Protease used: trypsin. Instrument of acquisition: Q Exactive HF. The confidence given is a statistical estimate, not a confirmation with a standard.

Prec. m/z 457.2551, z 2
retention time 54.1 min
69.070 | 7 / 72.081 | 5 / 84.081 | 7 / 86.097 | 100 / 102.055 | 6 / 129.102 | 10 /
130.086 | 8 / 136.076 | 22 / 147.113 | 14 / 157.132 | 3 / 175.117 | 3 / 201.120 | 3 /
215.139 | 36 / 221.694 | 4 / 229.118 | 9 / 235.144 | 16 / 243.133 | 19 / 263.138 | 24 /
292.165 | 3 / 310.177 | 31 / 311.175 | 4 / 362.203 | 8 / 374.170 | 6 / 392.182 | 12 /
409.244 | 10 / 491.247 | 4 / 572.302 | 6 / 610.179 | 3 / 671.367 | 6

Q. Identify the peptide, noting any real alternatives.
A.
* IEVYVYK | confident, 99%

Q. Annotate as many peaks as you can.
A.
  147.113 y1
  310.177 y2
  409.244 y3
  572.302 y4
  671.367 y5
  243.133 b2
  129.102 y1-H2O
  130.086 y1-NH3
  292.165 y2-H2O
  215.139 a2
  229.118 internal-EV
  235.144 internal-VY-CO
  263.138 internal-VY
  362.203 internal-VYV
  374.170 internal-EVY-H2O
  392.182 internal-EVY
  491.247 internal-EVYV
  72.081 V immonium
  84.081 K-NH3 immonium
  86.097 L/I immonium
  102.055 E immonium
  136.076 Y immonium

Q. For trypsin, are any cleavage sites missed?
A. Zero.

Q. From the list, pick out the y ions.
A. y1, y2, y3, y4 and y5.

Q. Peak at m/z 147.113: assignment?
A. Identity of m/z 147.113: y1 - the last residue (K), charge 1+.